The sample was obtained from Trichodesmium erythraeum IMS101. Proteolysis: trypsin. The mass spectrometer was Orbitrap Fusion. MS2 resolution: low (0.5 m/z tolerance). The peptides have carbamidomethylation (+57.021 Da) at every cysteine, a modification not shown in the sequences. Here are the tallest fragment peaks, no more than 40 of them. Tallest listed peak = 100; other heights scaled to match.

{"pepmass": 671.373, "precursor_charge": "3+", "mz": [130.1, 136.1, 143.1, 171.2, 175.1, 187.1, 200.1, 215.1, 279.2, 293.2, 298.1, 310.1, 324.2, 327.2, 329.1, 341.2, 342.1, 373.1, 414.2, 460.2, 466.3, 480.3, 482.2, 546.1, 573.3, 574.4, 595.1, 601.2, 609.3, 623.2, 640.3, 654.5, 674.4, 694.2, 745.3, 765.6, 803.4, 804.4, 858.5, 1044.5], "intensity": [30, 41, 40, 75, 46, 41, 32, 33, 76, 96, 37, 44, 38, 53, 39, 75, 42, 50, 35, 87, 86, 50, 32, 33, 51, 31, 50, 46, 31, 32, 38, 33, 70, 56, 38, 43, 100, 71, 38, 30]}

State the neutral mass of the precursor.
2011.097 Da [(m/z − 1.00728) × 3].

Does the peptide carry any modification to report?
Negative.

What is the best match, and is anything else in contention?
GILENIALQASVETLSPTR
Match confidence: confident

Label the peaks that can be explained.
143.1 -> a_2, 171.2 -> b_2, 175.1 -> y_1, 373.1 -> y_3, 460.2 -> y_4, 573.3 -> y_5, 595.1 -> y_11++, 640.3 -> b_6, 674.4 -> y_6, 803.4 -> y_7

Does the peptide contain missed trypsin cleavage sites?
Count: 0.

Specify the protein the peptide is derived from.
DUF262 domain-containing protein (Tery_0598, Q118N2), residues 137 to 155.